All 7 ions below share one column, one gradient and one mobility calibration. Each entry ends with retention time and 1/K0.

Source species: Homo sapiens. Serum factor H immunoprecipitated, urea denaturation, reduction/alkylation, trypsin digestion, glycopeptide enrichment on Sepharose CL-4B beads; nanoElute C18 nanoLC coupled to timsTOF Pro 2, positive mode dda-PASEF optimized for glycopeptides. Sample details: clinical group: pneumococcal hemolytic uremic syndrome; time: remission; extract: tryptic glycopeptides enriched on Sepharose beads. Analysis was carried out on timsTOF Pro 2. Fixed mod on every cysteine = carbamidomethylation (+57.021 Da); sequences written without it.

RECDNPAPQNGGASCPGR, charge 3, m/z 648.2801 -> 1/K0 0.834, RT 4.4 min
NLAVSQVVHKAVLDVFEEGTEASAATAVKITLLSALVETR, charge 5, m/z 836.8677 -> 1/K0 1.069, RT 26.2 min
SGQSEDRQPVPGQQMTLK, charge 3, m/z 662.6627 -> 1/K0 0.866, RT 8.4 min
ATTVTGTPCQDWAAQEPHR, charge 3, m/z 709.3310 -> 1/K0 0.965, RT 9.3 min
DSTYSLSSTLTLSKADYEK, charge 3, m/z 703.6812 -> 1/K0 0.950, RT 13.0 min
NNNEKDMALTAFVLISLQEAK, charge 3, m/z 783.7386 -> 1/K0 0.935, RT 21.4 min
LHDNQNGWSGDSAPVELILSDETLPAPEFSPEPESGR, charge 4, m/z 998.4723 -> 1/K0 0.941, RT 19.0 min